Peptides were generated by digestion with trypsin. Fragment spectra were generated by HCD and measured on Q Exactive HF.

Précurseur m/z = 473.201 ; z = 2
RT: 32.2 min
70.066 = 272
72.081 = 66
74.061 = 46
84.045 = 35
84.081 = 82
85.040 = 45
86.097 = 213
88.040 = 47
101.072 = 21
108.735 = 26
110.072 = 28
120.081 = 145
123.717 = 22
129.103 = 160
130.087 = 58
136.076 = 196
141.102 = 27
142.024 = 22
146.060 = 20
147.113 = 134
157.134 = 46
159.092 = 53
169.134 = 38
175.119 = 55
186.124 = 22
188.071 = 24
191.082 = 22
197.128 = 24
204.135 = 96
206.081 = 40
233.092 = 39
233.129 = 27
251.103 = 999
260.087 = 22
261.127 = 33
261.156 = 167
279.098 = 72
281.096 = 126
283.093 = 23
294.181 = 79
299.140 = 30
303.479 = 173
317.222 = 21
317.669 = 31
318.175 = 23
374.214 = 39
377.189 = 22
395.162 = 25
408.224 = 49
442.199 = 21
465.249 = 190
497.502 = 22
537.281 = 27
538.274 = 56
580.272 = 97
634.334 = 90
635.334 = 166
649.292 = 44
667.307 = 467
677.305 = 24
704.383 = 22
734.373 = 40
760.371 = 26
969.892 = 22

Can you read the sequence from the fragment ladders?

The precursor's neutral mass is 944.387 Da, given m/z 473.201 and charge 2+.

Take water plus a proton (19.018) as the start and read the y series from the C-terminus:
y1 147.113: +128.095 = K
y2 204.135: +57.022 = G
y3 261.156: +57.021 = G
y4 408.224: +147.068 = F
y5 465.249: +57.025 = G
y6 580.272: +115.023 = D
y7 667.307: +87.035 = S
How far from the last y ion to MH+? 278.09 = tentatively D + Y, or M + M(+15.99), order unknown

So far the sequence reads [278.09 Da]SDGFGGK, with masses in place of the unread parts.

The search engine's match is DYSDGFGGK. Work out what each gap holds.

278.09: DY, 278.090 by calculation
The whole peptide comes to 944.388 Da, against 944.387 measured.

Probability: 0.99
What each peak is:
84.081,immonium K-17
88.040,a1
120.081,immonium F
129.103,y1-18
130.087,y1-17
136.076,immonium Y
147.113,y1
186.124,y2-18
204.135,y2
233.129,y5^2
251.103,a2
260.087,int SDG
261.156,y3
279.098,b2
408.224,y4
465.249,y5
580.272,y6
649.292,y7-18
667.307,y7